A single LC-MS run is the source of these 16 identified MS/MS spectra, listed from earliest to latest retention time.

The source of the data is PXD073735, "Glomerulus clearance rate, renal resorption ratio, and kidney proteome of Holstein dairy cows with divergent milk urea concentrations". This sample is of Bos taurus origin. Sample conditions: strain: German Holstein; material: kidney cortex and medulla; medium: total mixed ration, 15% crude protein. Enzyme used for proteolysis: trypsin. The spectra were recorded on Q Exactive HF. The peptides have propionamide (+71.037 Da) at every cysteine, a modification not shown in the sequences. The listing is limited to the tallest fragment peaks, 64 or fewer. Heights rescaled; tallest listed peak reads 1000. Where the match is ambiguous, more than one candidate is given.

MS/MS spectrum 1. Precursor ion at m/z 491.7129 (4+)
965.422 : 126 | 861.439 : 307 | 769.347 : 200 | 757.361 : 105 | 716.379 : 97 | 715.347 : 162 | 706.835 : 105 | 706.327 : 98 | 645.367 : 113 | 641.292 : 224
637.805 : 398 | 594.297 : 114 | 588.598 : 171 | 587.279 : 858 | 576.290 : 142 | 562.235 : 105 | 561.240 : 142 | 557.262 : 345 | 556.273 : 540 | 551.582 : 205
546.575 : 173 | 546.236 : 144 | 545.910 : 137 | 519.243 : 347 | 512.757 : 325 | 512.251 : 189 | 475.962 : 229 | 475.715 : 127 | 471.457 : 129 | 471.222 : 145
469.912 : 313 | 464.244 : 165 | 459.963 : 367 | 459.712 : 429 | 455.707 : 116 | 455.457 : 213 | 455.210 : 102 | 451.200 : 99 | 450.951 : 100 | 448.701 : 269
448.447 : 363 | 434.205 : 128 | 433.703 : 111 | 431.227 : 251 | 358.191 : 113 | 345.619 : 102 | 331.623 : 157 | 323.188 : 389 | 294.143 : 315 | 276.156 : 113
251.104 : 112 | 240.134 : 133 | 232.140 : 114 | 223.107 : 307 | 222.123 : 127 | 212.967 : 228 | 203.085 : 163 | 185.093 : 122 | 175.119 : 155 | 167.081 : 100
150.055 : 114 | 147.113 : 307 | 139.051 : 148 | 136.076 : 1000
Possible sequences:
#1 M[Oxidation]M[Oxidation]NGSHYSYSENRVEK 99%
PTMs: oxidation on M1 and oxidation on M2
Molecular formula: C80H122N24O30S2
Calculated mass: 1962.8200 Da
Source protein: Parkinson disease protein 7 homolog (PARK7, Q5E946)
Organism: Bos taurus
Fragment assignments: imm. Y 136.076 | y9++ 556.273 | y10++ 637.805 | y5++ 323.188 | y13+++ 519.243 | y14+++ 557.262 | y8++ 512.757 | y7 861.439 | y1 147.113 | y7++ 431.227 | p-CH4SO++++ iso1 475.962 | y13-H2O++ 769.347 | y11+++ 471.222 | p-CH4SO++++ 475.715 | y5 645.367 | y2 276.156 | b6++ 345.619 | y11++ 706.327

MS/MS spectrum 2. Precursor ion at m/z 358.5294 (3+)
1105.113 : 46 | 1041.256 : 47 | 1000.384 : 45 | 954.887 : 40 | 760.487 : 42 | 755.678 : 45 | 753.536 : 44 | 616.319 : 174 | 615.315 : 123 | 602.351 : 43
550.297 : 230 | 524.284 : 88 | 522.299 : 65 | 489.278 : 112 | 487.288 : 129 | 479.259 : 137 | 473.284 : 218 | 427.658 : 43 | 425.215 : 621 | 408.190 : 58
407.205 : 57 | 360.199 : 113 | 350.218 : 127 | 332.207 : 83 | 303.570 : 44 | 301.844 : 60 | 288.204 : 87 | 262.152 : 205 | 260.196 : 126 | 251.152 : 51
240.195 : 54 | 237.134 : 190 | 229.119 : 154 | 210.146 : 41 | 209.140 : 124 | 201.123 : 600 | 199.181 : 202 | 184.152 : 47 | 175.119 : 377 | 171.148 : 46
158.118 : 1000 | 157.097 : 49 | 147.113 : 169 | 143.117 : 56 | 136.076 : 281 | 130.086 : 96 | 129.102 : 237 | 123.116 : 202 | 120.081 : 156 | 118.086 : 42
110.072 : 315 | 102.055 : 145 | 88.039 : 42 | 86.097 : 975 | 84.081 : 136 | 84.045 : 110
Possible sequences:
#1 HVIEAVYSR 99%
PTMs: none
Molecular formula: C48H76N14O14
Calculated mass: 1072.5665 Da
Source protein: Protein phosphatase 1B (PPM1B, O62830)
Organism: Bos taurus
Fragment assignments: imm. L/I 86.097 | y3 425.215 | y1 175.119 | imm. H 110.072 | imm. Y 136.076 | b5 550.297 | y2 262.152 | b2 237.134 | imm. E 102.055 | b4 479.259 | b3 350.218 | a2 209.140 | imm. E-H2O 84.045 | y4 524.284 | b3-H2O 332.207 | a5 522.299 | y3-NH3 408.190 | y3-H2O 407.205

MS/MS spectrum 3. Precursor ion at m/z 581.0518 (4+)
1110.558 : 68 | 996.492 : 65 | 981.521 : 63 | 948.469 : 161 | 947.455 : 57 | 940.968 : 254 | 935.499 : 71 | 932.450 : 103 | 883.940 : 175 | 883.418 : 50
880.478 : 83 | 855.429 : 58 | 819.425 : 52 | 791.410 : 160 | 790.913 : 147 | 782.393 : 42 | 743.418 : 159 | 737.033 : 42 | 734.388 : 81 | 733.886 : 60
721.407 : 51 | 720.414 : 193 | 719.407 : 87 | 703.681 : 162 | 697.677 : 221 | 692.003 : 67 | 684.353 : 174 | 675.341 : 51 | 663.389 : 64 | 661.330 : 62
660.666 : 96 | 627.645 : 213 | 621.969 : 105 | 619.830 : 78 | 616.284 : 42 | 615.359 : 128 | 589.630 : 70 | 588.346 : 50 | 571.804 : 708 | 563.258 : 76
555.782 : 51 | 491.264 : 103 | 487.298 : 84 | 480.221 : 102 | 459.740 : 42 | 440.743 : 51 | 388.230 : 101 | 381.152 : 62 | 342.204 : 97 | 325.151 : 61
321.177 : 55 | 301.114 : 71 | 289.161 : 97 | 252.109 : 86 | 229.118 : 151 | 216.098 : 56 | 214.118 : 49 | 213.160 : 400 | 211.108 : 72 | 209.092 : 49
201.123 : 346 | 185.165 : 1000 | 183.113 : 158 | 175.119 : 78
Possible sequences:
#1 LVEVNGENVEKETHQQVVNR 99%
PTMs: none
Molecular formula: C97H161N31O35
Calculated mass: 2320.1771 Da
Source protein: Na(+)/H(+) exchange regulatory cofactor NHE-RF1 (NHERF1, Q3SZK8)
Organism: Bos taurus
Fragment assignments: a2 185.165 | b2 213.160 | int. VE-CO 201.123 | y16++ 940.968 | y16+++ 627.645 | y15++ 883.940 | y11++ 684.353 | y18+++ 703.681 | y13++ iso1 791.410 | y6 743.418 | int. VE 229.118 | y13++ 790.913 | y5 615.359 | y8++ 491.264 | y16-NH3++ 932.450 | y3 388.230 | b3 342.204 | y2 289.161 | y17+++ 660.666 | y4 487.298 | y7 880.478 | y12++ iso1 734.388 | y1 175.119 | y10++ 619.830 | int. VE-H2O 211.108 | int. NGE 301.114 | y15+++ 589.630 | y9 1110.558 | y8 981.521 | y12++ 733.886 | b8 855.429 | y9++ 555.782 | y11-H2O++ 675.341 | y7++ 440.743 | int. VN 214.118 | y13-NH3++ 782.393

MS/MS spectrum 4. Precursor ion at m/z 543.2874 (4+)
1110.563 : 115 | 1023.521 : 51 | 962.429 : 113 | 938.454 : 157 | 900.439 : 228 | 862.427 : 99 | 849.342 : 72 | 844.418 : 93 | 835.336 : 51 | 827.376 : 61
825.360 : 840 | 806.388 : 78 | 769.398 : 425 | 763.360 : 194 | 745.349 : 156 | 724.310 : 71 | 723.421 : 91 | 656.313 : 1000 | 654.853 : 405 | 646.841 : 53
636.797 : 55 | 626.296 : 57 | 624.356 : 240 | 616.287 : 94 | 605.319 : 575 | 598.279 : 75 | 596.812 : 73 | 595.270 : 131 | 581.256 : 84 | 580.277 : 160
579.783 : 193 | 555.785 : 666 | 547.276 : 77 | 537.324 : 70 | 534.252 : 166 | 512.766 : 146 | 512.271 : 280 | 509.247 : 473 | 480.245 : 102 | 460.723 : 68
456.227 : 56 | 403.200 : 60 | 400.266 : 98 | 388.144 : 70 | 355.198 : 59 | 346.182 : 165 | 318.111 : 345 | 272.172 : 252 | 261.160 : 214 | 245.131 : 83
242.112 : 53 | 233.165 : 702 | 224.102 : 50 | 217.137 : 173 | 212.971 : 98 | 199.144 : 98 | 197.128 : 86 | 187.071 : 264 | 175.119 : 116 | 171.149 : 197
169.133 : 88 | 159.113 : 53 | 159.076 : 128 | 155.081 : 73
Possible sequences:
#1 QGTLSEFVVVSGNEVSHKPR 99%
PTMs: none
Molecular formula: C94H152N28O31
Calculated mass: 2169.1178 Da
Source protein: NAD(P)H oxidoreductase RTN4IP1, mitochondrial (RTN4IP1, Q0VC50)
Organism: Bos taurus
Fragment assignments: y10++ 555.785 | y11++ 605.319 | y12++ 654.853 | y9++ 512.271 | y2 272.172 | y5 624.356 | b7 763.360 | b7-H2O 745.349 | y1 175.119 | y10 1110.563 | b8 862.427 | y3 400.266 | b6 616.287 | b8-H2O 844.418 | y6 723.421 | y10-NH3++ 547.276 | b6-H2O 598.279 | y4 537.324 | int. SGNE 388.144 | y9 1023.521
Apparently also in the isolation window: GEMLFYGNR (2+, m/z 543.75): b2 187.071 | b3 318.111 | y3 346.182 | y4 509.247 | y5 656.313 | y6 769.398 | y7 900.439

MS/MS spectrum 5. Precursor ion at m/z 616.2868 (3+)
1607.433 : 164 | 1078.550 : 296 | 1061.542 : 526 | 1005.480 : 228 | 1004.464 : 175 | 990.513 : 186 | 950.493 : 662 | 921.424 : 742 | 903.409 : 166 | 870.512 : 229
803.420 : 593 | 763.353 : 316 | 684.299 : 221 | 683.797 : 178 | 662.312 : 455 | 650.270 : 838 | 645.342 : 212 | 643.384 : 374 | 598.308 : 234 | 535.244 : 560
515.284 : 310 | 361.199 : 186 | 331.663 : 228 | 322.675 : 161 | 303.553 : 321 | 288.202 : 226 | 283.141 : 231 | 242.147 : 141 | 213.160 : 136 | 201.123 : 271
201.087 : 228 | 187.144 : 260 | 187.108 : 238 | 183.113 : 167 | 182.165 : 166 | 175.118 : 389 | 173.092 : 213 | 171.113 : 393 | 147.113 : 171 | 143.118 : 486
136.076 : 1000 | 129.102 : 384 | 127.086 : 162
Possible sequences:
#1 KGTDIM[Oxidation]YTGTLDCWR 99%
PTMs: oxidation on M6
Molecular formula: C79H123N21O26S2
Calculated mass: 1845.8390 Da
Source protein: ADP/ATP translocase 2 (SLC25A5, Q8SQH5)
Organism: Bos taurus
Fragment assignments: imm. Y 136.076 | y4 650.270 | y7 921.424 | y3 535.244 | b6 662.312 | y1 175.118 | y5 763.353 | b5 515.284 | b6++ 331.663 | y2 361.199 | y8-H2O 1004.464 | y7-H2O 903.409

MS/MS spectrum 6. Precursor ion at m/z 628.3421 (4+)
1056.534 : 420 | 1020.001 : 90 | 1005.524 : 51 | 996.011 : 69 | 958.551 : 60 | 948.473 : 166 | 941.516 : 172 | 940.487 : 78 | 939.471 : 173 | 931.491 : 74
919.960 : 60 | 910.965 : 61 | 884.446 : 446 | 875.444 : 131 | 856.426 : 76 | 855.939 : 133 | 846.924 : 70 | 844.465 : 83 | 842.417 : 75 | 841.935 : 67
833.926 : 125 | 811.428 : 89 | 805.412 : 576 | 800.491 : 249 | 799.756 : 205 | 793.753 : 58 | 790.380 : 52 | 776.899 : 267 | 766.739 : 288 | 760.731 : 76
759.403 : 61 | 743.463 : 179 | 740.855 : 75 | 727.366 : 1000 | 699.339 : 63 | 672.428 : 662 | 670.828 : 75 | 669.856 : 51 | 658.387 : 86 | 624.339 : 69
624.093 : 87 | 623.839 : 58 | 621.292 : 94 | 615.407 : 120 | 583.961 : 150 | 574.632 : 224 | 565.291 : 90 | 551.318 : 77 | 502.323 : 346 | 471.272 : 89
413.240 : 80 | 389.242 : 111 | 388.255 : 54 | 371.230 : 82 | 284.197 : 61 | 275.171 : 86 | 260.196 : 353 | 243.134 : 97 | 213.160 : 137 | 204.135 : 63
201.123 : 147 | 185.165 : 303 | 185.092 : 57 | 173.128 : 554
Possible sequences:
#1 IVSRPEELREEDVGTGAGLLEIK 99%
PTMs: none
Molecular formula: C108H184N30O38
Calculated mass: 2509.3388 Da
Source protein: T-complex protein 1 subunit gamma (CCT3, Q3T0K2)
Organism: Bos taurus
Fragment assignments: b12++ 727.366 | y6 672.428 | b14++ 805.412 | b16++ 884.446 | y2 260.196 | y4 502.323 | a2 185.165 | y21+++ 766.739 | b13++ 776.899 | y8 800.491 | y22+++ 799.756 | y7 743.463 | b18-H2O++ 939.471 | b18++ 948.473 | b2 213.160 | b15++ 855.939 | b16-H2O++ 875.444 | y5 615.407 | y3 389.242 | int. EL 243.134 | y10-NH3++ 471.272 | b7 811.428 | p-H2O++++ iso1 624.093 | y3-H2O 371.230 | int. GLLE 413.240 | b15-H2O++ 846.924 | p-H2O++++ iso2 624.339 | b19-H2O++ 996.011 | b17-H2O++ 910.965 | int. GLL 284.197 | b17++ 919.960 | y10 958.551 | p-H2O++++ 623.839 | b11++ 669.856

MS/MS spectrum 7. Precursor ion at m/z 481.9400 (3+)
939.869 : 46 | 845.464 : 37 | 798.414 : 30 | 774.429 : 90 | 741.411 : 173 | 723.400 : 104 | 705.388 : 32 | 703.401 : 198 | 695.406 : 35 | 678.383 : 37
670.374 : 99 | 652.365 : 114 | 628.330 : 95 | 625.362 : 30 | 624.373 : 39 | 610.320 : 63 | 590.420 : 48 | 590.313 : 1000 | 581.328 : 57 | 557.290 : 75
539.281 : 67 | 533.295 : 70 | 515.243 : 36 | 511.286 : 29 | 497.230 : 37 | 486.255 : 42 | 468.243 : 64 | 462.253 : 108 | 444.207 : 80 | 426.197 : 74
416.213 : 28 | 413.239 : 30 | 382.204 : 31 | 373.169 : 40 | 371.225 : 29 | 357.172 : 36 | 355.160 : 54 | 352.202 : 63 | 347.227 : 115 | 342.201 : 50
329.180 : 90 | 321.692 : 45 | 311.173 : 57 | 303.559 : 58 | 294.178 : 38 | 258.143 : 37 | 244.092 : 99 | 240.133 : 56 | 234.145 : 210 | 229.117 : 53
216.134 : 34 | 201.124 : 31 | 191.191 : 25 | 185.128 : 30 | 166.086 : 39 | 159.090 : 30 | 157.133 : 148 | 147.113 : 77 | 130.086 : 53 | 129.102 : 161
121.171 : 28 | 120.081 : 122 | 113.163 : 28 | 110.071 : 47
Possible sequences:
#1 EKDILAAIGADLSK 99%
PTMs: none
Molecular formula: C63H110N16O22
Calculated mass: 1442.7981 Da
Source protein: Aldehyde dehydrogenase (ALDH3A2, A0A3Q1LV44)
Organism: Bos taurus
Fragment assignments: y6 590.313 | y2 234.145 | y7 703.401 | b7 741.411 | y1-H2O 129.102 | int. LA-CO 157.133 | y3 347.227 | b6-H2O 652.365 | y4 462.253 | b7-H2O 723.400 | int. GAD 244.092 | b6 670.374 | y8 774.429 | y1 147.113 | y5 533.295 | b4-H2O 468.243 | y7++ 352.202 | b5-H2O 581.328 | b2-H2O 240.133 | b3-H2O 355.160 | int. DI 229.117 | y1-NH3 130.086 | int. DIL 342.201 | b4 486.255 | b3 373.169 | b2 258.143 | y9 845.464 | int. IGAD 357.172 | y2-H2O 216.134 | int. LS 201.124 | int. LA 185.128 | int. DILA 413.239

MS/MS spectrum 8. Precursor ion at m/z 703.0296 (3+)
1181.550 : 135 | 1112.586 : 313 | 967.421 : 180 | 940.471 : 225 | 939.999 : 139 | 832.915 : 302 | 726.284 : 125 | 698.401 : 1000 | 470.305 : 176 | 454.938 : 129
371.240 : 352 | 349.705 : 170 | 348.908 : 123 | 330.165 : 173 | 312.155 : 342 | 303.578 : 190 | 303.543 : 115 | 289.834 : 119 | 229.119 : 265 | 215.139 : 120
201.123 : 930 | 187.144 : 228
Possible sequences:
#1 DLTILQCHGELDPMVPVR 90%
PTMs: only the fixed ones
Molecular formula: C91H151N25O28S2
Calculated mass: 2106.0602 Da
Source protein: palmitoyl-protein hydrolase (LYPLA2, A0AAA9S0E0)
Organism: Bos taurus
Fragment assignments: y6 698.401 | a2 201.123 | y3 371.240 | b3-H2O 312.155 | y10 1112.586 | y14++ 832.915 | b2 229.119 | int. LT-CO 187.144 | y4 470.305 | b3 330.165 | y6++ 349.705 | b10 1181.550 | int. LT 215.139

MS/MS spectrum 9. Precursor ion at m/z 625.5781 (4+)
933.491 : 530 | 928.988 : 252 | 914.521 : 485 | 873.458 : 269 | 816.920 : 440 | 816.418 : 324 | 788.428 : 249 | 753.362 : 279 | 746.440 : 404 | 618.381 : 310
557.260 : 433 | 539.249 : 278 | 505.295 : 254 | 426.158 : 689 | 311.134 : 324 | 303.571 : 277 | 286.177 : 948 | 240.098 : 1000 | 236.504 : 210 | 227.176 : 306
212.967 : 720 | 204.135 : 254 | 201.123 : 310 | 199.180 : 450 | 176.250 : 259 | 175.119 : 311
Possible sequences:
#1 EQADLPTLGFTHFQPAQLTTVGK 90%
PTMs: none
Molecular formula: C113H175N29O35
Calculated mass: 2498.2805 Da
Source protein: Adenylosuccinate lyase (ADSL, A3KN12)
Organism: Bos taurus
Fragment assignments: b2-H2O 240.098 | y3-NH3 286.177 | b4-H2O 426.158 | y9 914.521 | y15++ iso1 816.920 | b5 557.260 | y7 746.440 | b3-H2O 311.134 | y15++ 816.418 | int. TV 201.123 | y6 618.381 | b5-H2O 539.249 | y5 505.295 | y2 204.135

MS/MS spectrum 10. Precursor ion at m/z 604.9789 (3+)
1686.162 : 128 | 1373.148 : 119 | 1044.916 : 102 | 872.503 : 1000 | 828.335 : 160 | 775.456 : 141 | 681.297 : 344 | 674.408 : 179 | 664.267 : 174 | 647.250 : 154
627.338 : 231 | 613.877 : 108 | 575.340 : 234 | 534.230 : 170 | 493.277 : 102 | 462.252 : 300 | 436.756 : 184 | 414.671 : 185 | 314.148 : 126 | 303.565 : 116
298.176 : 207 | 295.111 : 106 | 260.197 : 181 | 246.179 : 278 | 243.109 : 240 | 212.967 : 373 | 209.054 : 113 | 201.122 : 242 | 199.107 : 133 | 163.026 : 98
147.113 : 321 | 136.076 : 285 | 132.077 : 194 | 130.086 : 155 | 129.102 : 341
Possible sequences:
#1 NQAGYFM[Oxidation]LPTVITDVK 99%
PTMs: oxidation on M7
Molecular formula: C82H129N19O25S
Calculated mass: 1811.9128 Da
Source protein: 2-aminomuconic semialdehyde dehydrogenase (ALDH8A1, Q0P5F9)
Organism: Bos taurus
Fragment assignments: y8 872.503 | b6 681.297 | y1-H2O 129.102 | y1 147.113 | y4 462.252 | imm. Y 136.076 | y2 246.179 | int. TV 201.122 | b2 243.109 | y5 575.340 | int. PTVITD 627.338 | int. PTV 298.176 | y8++ 436.756 | y6 674.408 | b6-NH3 664.267 | b5 534.230 | b7 828.335 | y1-NH3 130.086 | y7 775.456 | int. PT 199.107 | b3 314.148 | int. FM[Oxidation] 295.111

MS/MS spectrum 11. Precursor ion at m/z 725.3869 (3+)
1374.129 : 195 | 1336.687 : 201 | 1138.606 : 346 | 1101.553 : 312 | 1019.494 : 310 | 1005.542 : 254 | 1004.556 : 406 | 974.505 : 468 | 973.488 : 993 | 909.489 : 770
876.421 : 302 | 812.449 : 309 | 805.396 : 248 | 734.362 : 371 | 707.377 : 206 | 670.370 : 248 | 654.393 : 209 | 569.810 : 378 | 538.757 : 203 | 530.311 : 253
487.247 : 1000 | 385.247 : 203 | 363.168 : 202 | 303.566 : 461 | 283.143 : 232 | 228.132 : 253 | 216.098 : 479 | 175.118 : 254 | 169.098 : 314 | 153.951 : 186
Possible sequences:
#1 TNFSLAILNVGAPAAGM[Oxidation]NAAVR 90%
PTMs: oxidation on M17
Molecular formula: C94H156N28O29S
Calculated mass: 2173.1314 Da
Source protein: ATP-dependent 6-phosphofructokinase, liver type (PFKL, A1A4J1)
Organism: Bos taurus
Fragment assignments: y10++ 487.247 | y10 973.488 | y10-CH4SO 909.489 | b2 216.098 | y7 734.362 | int. AP 169.098 | y12 1101.553 | y9 876.421 | y1 175.118 | int. LN 228.132 | y5 530.311 | y8 805.396 | int. SLAI 385.247 | b3 363.168

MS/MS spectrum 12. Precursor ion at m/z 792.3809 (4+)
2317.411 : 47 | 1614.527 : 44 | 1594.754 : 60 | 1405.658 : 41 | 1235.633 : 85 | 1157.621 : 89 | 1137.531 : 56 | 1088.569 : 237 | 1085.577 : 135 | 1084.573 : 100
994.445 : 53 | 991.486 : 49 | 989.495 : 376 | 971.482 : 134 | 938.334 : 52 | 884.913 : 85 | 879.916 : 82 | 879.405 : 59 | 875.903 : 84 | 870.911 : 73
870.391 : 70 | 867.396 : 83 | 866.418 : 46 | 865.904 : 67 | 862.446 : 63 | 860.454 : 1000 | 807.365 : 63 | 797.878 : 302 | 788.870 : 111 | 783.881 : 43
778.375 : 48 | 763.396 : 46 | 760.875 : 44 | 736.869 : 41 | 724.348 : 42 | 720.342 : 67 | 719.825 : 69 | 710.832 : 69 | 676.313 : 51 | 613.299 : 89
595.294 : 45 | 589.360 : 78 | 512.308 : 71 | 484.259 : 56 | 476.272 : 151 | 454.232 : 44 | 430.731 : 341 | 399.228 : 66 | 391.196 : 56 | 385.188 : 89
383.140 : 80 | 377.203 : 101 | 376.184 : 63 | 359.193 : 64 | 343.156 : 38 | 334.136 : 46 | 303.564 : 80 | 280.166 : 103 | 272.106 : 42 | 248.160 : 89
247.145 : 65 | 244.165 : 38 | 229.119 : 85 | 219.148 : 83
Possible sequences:
#1 SSPSLTILAGGHCDDSVGYFVEPCIVETK 90%
PTMs: only the fixed ones
Molecular formula: C138H216N34O47S2
Calculated mass: 3165.4999 Da
Source protein: Delta-1-pyrroline-5-carboxylate dehydrogenase, mitochondrial (ALDH4A1, A7YWE4)
Organism: Bos taurus
Fragment assignments: y7 860.454 | y8 989.495 | y7++ 430.731 | y9 1088.569 | y4 476.272 | y8-H2O 971.482 | y3 377.203 | y2 248.160 | int. PCIVE 613.299 | int. PCI 385.188 | int. VE 229.119 | y10 1235.633 | b18++ 884.913 | b18-H2O++ 875.903 | int. FV-CO 219.148 | y5 589.360 | int. PSLTI 512.308 | int. FV 247.145 | y3-H2O 359.193 | int. FVE 376.184 | int. PCIV 484.259 | y6 763.396 | b5-H2O 454.232 | int. PC 272.106

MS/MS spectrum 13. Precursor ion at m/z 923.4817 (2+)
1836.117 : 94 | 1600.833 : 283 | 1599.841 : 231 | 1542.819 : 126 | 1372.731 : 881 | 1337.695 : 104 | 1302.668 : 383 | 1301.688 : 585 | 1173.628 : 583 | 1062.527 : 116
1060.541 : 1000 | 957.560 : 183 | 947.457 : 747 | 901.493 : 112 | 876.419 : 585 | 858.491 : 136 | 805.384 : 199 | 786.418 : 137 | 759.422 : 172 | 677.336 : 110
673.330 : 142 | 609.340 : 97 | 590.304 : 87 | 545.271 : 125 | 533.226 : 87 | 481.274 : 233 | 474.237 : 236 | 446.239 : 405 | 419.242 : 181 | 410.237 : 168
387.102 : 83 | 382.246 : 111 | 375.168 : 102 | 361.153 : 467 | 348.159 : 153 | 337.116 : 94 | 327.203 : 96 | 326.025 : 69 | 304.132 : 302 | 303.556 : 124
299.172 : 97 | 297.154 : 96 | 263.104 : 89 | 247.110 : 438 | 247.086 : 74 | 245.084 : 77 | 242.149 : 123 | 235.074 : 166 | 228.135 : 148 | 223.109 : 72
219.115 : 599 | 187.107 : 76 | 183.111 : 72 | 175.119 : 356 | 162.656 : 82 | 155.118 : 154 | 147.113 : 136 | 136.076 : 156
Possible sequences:
#1 M[Oxidation]VGGIAQIIAAQEEMLR 99%
PTMs: oxidation on M1
Molecular formula: C78H136N22O25S2
Calculated mass: 1844.9488 Da
Source protein: Talin 1 (TLN1, A0AAA9RW41)
Organism: Bos taurus
Fragment assignments: y9 1060.541 | y12 1372.731 | y8 947.457 | a2 219.115 | y7 876.419 | y11 1301.688 | y10 1173.628 | b4 361.153 | b2 247.110 | a5 446.239 | y1 175.119 | b3 304.132 | y15 iso1 1600.833 | b5 474.237 | b6-CH4SO 481.274 | y15 1599.841 | y6 805.384 | y3 419.242 | b5-CH4SO 410.237 | int. GGI 228.135 | b7 673.330 | b8 786.418 | y14 1542.819 | b6 545.271 | int. QI 242.149 | y5 677.336 | int. GGIA 299.172 | b4-CH4SO 297.154 | int. VGGI 327.203 | b2-CH4SO 183.111

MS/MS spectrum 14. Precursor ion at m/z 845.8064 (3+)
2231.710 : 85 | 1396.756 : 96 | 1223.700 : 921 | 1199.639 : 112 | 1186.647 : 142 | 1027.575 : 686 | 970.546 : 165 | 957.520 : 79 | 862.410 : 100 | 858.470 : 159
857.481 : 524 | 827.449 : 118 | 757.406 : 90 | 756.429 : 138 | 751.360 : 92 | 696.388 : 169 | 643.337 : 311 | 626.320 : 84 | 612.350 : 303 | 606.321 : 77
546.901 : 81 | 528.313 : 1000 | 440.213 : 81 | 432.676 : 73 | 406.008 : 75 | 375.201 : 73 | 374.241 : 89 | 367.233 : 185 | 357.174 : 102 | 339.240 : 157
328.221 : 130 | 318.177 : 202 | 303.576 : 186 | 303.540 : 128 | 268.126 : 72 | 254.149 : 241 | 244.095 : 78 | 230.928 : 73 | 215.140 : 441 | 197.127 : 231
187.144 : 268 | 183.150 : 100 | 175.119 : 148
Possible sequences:
#1 TLIANDGTSLGVGLPVGITIDPINGK 90%
PTMs: none
Molecular formula: C112H191N29O37
Calculated mass: 2534.3956 Da
Source protein: Low-density lipoprotein receptor-related protein 2 (LRP2, F1N6H1)
Organism: Bos taurus
Fragment assignments: y5 528.313 | y12 1223.700 | y10 1027.575 | y8 857.481 | b2 215.140 | y6 643.337 | y12++ 612.350 | a2 187.144 | int. PVG 254.149 | b2-H2O 197.127 | y3 318.177 | int. VGLP 367.233 | y9 970.546 | y7 756.429 | b3 328.221 | b13 1199.639 | y6-NH3 626.320 | int. DPIN 440.213

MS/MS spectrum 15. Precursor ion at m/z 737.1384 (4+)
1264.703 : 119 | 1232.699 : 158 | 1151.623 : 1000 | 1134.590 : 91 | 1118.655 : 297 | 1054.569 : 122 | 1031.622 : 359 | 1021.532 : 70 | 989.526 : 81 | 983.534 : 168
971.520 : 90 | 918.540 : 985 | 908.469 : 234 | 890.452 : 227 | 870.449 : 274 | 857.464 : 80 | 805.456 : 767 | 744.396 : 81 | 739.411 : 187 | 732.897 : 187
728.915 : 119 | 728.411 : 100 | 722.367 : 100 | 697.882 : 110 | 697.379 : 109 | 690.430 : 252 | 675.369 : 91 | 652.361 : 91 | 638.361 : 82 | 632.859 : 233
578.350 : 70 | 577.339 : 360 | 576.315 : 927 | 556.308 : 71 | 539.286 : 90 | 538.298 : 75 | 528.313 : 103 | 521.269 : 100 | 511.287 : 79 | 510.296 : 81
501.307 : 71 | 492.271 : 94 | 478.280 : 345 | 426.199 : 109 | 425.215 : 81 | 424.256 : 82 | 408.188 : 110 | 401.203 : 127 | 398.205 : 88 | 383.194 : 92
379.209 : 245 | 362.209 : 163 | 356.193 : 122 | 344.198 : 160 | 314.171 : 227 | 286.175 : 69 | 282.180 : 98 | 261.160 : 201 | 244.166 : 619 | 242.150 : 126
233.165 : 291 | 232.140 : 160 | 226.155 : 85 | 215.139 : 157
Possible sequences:
#1 LFTLAESLGGYESLAELPAIMTHASVPK 99%
PTMs: none
Molecular formula: C134H213N31O41S
Calculated mass: 2944.5256 Da
Fragment assignments: y11 1151.623 | y11++ 576.315 | y2 244.166 | a2 233.165 | y8 870.449 | y12++ 632.859 | int. LAE 314.171 | b2 261.160 | y7 739.411 | y14++ 732.897 | y9 983.534 | b3 362.209 | b3-H2O 344.198 | int. TL 215.139 | int. LAES 401.203 | y5-H2O++ 242.150 | y10 1054.569 | y12 1264.703 | y13++ iso1 697.882 | y13++ 697.379 | b5-H2O 528.313 | int. LPA 282.180 | y9++ 492.271 | b11-H2O 1134.590 | b6 675.369 | b10-H2O 971.520 | y2-H2O 226.155 | y6 638.361 | b10 989.526 | b7-H2O 744.396 | y5 501.307 | int. TLA 286.175

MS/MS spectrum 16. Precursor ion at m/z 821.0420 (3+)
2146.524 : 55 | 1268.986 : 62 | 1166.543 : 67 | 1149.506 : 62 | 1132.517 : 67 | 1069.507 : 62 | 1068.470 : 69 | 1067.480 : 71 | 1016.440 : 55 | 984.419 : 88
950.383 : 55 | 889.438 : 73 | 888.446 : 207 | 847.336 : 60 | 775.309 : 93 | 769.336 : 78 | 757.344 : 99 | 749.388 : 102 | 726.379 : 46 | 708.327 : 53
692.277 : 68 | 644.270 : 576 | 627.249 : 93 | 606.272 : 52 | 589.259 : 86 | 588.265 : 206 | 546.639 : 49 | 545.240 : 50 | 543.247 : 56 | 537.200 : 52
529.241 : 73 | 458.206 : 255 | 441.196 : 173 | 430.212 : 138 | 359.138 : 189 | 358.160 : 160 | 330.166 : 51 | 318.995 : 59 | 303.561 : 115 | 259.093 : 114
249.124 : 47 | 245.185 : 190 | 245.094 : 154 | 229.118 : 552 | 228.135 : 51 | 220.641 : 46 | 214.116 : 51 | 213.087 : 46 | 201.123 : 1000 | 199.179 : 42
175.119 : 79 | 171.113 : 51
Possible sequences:
#1 DIETFYNTTVEEMPM[Oxidation]NVADLI 90%
PTMs: oxidation on M15
Molecular formula: C107H165N23O39S2
Calculated mass: 2460.1076 Da
Source protein: Eukaryotic initiation factor 4A-II (EIF4A2, Q3SZ65)
Organism: Bos taurus
Fragment assignments: a2 201.123 | int. PM[Oxidation]NVAD 644.270 | b2 229.118 | int. PM[Oxidation]NV 458.206 | y8 888.446 | b5-H2O 588.265 | y2 245.185 | int. PM[Oxidation]N 359.138 | b4-H2O 441.196 | b3 358.160 | int. PM[Oxidation] 245.094 | int. EE 259.093 | b8 984.419 | b6 769.336 | int. PM[Oxidation]NVA 529.241 | b10-H2O 1166.543 | b5 606.272 | int. VA 171.113 | int. NV 214.116 | a3 330.166 | int. TF 249.124